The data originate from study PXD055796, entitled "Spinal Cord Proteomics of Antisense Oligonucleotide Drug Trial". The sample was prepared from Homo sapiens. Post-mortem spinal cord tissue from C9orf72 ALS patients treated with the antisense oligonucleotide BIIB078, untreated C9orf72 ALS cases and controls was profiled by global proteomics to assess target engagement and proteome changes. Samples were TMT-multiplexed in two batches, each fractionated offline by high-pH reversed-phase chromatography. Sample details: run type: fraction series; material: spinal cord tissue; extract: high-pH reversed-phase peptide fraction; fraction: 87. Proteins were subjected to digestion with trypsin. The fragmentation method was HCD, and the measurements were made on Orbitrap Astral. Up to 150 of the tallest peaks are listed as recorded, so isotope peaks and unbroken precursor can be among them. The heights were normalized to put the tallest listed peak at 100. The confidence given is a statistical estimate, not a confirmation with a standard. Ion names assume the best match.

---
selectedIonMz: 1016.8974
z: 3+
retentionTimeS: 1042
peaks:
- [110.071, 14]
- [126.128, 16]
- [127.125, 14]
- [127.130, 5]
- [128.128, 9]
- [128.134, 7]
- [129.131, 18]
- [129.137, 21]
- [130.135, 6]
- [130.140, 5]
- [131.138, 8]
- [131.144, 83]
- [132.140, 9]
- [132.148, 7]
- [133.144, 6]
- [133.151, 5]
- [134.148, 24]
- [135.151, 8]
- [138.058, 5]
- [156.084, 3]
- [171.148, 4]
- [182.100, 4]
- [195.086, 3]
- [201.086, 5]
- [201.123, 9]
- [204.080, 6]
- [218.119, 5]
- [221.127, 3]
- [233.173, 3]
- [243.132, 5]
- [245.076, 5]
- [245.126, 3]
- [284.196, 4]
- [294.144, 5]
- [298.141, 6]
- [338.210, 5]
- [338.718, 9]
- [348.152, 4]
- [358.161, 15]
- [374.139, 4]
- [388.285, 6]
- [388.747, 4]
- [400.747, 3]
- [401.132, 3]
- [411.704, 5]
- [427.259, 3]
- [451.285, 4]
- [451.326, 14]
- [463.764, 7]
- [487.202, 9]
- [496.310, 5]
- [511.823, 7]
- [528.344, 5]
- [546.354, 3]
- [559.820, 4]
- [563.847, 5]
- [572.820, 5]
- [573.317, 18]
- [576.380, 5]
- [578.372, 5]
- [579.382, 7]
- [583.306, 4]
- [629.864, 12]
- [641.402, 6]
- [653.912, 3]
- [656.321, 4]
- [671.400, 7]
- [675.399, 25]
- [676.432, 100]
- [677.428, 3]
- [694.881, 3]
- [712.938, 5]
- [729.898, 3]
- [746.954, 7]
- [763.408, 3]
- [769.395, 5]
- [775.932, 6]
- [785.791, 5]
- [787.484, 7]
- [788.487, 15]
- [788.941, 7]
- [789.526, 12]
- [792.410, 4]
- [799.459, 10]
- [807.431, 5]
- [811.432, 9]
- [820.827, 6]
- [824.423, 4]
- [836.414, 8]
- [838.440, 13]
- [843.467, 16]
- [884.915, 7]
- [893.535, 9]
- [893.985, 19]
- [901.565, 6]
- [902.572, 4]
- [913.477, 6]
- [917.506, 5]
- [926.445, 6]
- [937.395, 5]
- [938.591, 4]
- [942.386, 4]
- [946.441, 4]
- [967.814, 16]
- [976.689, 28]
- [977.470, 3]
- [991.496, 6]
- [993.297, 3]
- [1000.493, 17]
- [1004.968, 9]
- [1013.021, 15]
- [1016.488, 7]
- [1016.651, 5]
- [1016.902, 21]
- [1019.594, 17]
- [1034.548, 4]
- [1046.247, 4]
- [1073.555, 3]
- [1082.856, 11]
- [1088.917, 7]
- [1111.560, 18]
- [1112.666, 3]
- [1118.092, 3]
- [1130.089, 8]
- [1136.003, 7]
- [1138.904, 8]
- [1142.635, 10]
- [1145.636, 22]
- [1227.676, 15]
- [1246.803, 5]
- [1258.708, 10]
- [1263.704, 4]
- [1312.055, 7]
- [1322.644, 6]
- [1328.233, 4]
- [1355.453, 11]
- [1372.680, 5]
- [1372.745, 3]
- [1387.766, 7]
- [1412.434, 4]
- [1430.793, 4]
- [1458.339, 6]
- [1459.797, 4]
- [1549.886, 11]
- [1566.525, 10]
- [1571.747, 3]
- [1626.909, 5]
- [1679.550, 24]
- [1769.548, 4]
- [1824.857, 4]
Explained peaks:
y1 +K[TMTpro]: 451.326
y2 +Q: 579.382
y3 +P: 676.432
y3²⁺: 338.718
y4 +I: 789.526
b2 +[TMTpro]-IQ: 546.354
b3 +E: 675.399
b4 +I: 788.487
b5 +I: 901.565
b7 +ED: 1145.636
b8 +L: 1258.708
b9 +E: 1387.766
b2-H2O: 528.344
p³⁺: 1016.902
IED internal: 358.161
EDLE internal: 487.202
reporter ion: 126.128
reporter ion: 127.125
reporter ion: 127.130
reporter ion: 128.128
reporter ion: 128.134
reporter ion: 129.131
reporter ion: 129.137
reporter ion: 130.135
reporter ion: 130.140
reporter ion: 131.138
reporter ion: 131.144
reporter ion: 132.140
reporter ion: 132.148
reporter ion: 133.144
reporter ion: 133.151
reporter ion: 134.148
reporter ion: 135.151
b5 M+1: 902.572
Putative peptide: [TMTpro]-IQEIIEDLEAQVTLEC[Carbamidomethyl]AIPQK[TMTpro] - confident, 99%
PTMs: a TMTpro tag on the N-terminus, carbamidomethylation on C16 and a TMTpro tag on K21
Calculated mass: 3047.6710 Da
Precursor mass error: -0.2 ppm
Species: Homo sapiens
Precursor neutral mass: 3047.670 Da
Residues the ladder does not order: I1-Q2, E6-D7, A10-A17